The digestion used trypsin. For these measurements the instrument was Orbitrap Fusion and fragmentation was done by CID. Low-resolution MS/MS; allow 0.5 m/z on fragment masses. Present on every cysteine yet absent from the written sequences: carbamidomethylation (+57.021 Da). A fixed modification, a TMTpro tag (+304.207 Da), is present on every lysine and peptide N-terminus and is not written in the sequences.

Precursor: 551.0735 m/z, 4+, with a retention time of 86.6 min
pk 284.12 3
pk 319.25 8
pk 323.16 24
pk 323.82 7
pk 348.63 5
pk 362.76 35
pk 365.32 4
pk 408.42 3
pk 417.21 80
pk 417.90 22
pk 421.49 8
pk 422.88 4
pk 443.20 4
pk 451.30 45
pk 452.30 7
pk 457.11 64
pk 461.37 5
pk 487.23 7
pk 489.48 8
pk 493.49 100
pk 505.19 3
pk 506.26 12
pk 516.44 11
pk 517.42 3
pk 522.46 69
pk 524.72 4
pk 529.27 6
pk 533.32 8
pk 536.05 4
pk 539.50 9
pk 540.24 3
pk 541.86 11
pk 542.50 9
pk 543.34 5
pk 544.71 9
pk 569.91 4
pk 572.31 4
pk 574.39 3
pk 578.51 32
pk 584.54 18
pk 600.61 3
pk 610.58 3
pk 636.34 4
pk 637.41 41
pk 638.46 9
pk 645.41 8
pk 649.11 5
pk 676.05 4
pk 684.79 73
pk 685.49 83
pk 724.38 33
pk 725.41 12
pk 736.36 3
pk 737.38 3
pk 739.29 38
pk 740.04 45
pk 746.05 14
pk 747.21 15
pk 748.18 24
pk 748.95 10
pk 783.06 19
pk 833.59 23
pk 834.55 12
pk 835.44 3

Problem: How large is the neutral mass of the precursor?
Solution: Using (m/z − 1.00728) × 4, the mass is 2200.265 Da.

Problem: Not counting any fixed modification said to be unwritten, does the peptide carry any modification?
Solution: Negative.

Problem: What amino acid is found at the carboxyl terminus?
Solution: Lysine (K).

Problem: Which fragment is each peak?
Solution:
451.30  y1
452.30  y1 13C
493.49  y8 3+
506.26  b2
522.46  y9 3+
533.32  y2-NH3
637.41  y3
638.46  y3 13C
684.79  b7 2+
724.38  b4
725.41  b4 13C
739.29  y8 2+
783.06  b9 2+ or y9 2+
833.59  y5
834.55  y5 13C

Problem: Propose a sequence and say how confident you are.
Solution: SNMSPDKPVSVK
P(correct): 99%
Next best: none close

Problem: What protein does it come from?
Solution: Isoform 3 of Sodium bicarbonate cotransporter 3 (SLC4A7, Q9Y6M7-3), residues 1007 to 1018 (not unique: other genes encoding it, 3).